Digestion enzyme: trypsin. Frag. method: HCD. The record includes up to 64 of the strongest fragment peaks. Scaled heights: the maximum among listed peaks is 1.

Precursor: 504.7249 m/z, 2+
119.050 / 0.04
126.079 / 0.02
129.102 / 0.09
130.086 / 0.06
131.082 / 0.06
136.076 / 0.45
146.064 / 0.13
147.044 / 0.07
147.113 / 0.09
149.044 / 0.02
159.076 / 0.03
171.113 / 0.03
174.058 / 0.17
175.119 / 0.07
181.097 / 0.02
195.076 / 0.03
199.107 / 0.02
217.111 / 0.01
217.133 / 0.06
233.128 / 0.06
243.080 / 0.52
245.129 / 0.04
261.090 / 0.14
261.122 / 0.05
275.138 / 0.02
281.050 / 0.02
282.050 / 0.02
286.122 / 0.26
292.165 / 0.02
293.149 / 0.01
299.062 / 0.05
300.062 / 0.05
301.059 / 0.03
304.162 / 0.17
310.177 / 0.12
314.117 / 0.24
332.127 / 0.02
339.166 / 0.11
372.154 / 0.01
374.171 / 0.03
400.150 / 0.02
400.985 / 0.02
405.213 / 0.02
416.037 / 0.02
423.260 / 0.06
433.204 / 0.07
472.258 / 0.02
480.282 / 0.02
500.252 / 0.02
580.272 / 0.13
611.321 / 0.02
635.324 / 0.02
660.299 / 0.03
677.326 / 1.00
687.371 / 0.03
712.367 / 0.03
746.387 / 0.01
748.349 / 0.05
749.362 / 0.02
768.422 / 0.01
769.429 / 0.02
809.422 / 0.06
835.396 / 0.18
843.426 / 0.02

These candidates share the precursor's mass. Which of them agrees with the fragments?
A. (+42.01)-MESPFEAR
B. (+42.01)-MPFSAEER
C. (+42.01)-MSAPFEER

It is C, (+42.01)-MSAPFEER.

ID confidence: 99%
Explained peaks: int(SA-CO) (131.08); a1 (146.06); int(SA) (159.08); b1 (174.06); y1 (175.12); int(PF-CO) (217.13); b2-H2O (243.08); int(PF) (245.13); b2 (261.09); y2 (304.16); b3-H2O (314.12); b3 (332.13); y5²⁺ (339.17); int(PFE) (374.17); y3 (433.20); y4 (580.27); y5-NH3 (660.30); y5 (677.33); y7 (835.40)